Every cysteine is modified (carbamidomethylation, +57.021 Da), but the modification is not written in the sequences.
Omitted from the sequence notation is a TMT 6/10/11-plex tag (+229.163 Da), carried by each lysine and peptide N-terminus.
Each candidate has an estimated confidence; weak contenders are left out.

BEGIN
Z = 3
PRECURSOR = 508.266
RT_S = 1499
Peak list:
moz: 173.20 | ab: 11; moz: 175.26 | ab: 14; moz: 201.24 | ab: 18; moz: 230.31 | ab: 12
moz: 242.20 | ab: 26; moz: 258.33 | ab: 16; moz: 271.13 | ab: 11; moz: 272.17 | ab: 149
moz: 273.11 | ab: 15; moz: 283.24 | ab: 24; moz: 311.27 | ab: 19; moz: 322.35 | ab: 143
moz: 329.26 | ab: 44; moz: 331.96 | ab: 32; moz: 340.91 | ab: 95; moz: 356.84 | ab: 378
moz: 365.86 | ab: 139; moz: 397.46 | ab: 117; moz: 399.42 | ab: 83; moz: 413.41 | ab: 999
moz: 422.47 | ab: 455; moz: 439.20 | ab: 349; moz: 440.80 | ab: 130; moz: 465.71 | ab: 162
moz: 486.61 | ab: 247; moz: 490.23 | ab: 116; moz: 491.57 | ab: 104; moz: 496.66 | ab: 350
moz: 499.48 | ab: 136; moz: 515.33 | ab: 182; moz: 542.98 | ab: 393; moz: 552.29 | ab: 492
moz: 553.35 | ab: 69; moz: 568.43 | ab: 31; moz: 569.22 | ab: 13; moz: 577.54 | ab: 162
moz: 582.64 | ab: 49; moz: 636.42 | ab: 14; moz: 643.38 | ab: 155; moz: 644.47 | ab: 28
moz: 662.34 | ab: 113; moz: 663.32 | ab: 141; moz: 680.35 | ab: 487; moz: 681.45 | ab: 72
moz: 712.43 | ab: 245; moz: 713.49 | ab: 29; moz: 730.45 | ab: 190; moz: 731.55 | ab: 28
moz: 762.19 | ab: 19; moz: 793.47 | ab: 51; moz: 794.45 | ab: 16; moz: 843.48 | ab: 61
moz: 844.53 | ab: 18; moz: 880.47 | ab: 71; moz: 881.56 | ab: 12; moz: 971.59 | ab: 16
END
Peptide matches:
  DAVQSLQLS[+79.9663]PR [99%]
Modifications: phosphorylation on S9 | Bonds covered: 7 of 10 | Protein: RAS protein activator like-3 (RASAL3, Q86YV0) | Species: Homo sapiens | Precursor neutral mass: 1521.776 Da
Explained peaks: y2 at 272.17, y3 at 439.20, y4 at 552.29, y5 at 680.35, y5^2 at 340.91, y6 at 793.47, y6^2 at 397.46, y7 at 880.47, y7^2 at 440.80, b3 at 515.33, b4 at 643.38, b4^2 at 322.35, b5 at 730.45, b5^2 at 365.86, b6 at 843.48, b6^2 at 422.47, b7 at 971.59, b7^2 at 486.61, b8^2 at 542.98, y5-18 at 662.34, y5-17 at 663.32, b5-18 at 712.43, b5-18^2 at 356.84, b6-18^2 at 413.41, b9-98^2 at 577.54, y4 iso1 at 553.35, b4 iso1 at 644.47, y5 iso1 at 681.45, b5-18 iso1 at 713.49, b5 iso1 at 731.55, y6 iso1 at 794.45, b6 iso1 at 844.53, y7 iso1 at 881.56

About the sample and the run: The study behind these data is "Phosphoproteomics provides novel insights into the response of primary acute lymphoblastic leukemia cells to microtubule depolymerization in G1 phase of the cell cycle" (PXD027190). Taxon: Homo sapiens. Recorded for this sample: strain: ALL-5 primary acute lymphoblastic leukemia cells; material: cells (G1 phase, elutriated); health: acute lymphoblastic leukemia; medium: Iscove's Modified Dulbecco's Medium with supplements; extract: phosphopeptide enriched (TiO2 and Fe-NTA). For digestion, trypsin was used. The data come from Orbitrap Fusion Lumos. Fragment m/z values are accurate only to about 0.5.